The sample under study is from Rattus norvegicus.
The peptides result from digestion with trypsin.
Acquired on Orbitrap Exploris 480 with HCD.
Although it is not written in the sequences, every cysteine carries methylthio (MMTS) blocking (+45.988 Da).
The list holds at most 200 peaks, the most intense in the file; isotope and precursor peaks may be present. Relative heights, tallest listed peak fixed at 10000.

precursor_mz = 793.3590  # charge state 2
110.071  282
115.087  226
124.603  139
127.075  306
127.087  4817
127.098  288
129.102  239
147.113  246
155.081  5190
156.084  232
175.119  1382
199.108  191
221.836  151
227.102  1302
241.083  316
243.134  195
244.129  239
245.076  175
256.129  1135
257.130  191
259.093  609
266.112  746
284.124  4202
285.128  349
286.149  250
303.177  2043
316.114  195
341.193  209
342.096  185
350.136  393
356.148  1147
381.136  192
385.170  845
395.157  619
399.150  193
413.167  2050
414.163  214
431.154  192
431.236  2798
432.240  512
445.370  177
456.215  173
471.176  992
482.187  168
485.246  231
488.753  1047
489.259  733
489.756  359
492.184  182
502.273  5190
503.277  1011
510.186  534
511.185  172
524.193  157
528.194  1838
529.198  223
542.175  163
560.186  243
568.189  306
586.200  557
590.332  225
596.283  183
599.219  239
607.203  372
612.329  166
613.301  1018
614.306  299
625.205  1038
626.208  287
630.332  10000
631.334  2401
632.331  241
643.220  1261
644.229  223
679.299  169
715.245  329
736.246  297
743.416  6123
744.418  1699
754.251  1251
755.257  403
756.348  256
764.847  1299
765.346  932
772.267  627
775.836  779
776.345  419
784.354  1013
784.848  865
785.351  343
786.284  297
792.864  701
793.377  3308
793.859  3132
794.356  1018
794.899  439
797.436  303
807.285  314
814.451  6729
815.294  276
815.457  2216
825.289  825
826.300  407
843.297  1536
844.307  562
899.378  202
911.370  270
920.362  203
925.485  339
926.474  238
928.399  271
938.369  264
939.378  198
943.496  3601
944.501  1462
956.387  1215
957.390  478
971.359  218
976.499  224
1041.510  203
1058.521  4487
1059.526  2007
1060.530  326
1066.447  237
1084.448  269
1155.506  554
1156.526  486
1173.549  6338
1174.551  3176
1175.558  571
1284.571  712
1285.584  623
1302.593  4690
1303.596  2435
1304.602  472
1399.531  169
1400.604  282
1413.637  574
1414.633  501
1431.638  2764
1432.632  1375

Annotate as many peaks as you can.
175.119 [y1 +R]; 303.177 [y2 +Q]; 431.236 [y3 +Q]; 502.273 [y4 +A]; 630.332 [y5 +Q]; 743.416 [y6 +I]; 814.451 [y7 +A]; 943.496 [y8 +E]; 1058.521 [y9 +D]; 1173.549 [y10 +D]; 1302.593 [y11 +E]; 1431.638 [y12 +E]; 764.847 [y13(2+) +P]; 155.081 [b2 +GP]; 284.124 [b3 +E]; 413.167 [b4 +E]; 528.194 [b5 +D]; 643.220 [b6 +D]; 772.267 [b7 +E]; 843.297 [b8 +A]; 956.387 [b9 +I]; 1084.448 [b10 +Q]; 286.149 [y2-NH3]; 485.246 [y4-NH3]; 613.301 [y5-NH3]; 925.485 [y8-H2O]; 926.474 [y8-NH3]; 1156.526 [y10-NH3]; 1284.571 [y11-H2O]; 1413.637 [y12-H2O]; 266.112 [b3-H2O]; 395.157 [b4-H2O]; 510.186 [b5-H2O]; 625.205 [b6-H2O]; 754.251 [b7-H2O]; 825.289 [b8-H2O]; 938.369 [b9-H2O]; 127.087 [a2]; 256.129 [a3]; 385.170 [a4]; 784.354 [parent-H2O(2+)]; 199.108 [internal PE-CO]; 227.102 [internal PE]; 241.083 [internal EE-H2O]; 245.076 [internal ED]; 259.093 [internal EE]; 316.114 [internal DEA]; 356.148 [internal PEE]; 471.176 [internal PEED]; 586.200 [internal PEEDD]; 715.245 [internal PEEDDE]; 156.084 [b2 13C]; 257.130 [a3 13C]; 285.128 [b3 13C]; 432.240 [y3 13C]; 503.277 [y4 13C]; 511.185 [b5-H2O 13C]; 529.198 [b5 13C]; 614.306 [y5-NH3 13C]; 626.208 [b6-H2O 13C]; 631.334 [y5 13C]; 644.229 [b6 13C]; 744.418 [y6 13C]; 755.257 [b7-H2O 13C]; 765.346 [y13(2+) 13C]; 784.848 [parent-H2O(2+) 13C]; 785.351 [parent-H2O(2+) 13C2]; 815.457 [y7 13C]; 826.300 [b8-H2O 13C]; 844.307 [b8 13C]; 939.378 [b9-H2O 13C]; 944.501 [y8 13C]; 957.390 [b9 13C]; 1059.526 [y9 13C]; 1060.530 [y9 13C2]; 1174.551 [y10 13C]; 1175.558 [y10 13C2]; 1285.584 [y11-H2O 13C]; 1303.596 [y11 13C]; 1304.602 [y11 13C2]; 1414.633 [y12-H2O 13C]; 1432.632 [y12 13C]

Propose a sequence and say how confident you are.
1) GPEEDDEAIQAQQR	99%

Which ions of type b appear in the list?
b2, b3, b4, b5, b6, b7, b8, b9 and b10.

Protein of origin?
Evolutionarily conserved signaling intermediate in Toll pathway, mitochondrial (Ecsit, Q5XIC2), residues 417 to 430; it is shared, with other genes numbering 1.

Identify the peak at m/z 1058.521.
m/z: 1058.521 | Ion: y9 | Description: the last 9 residues (DEAIQAQQR), charge 1+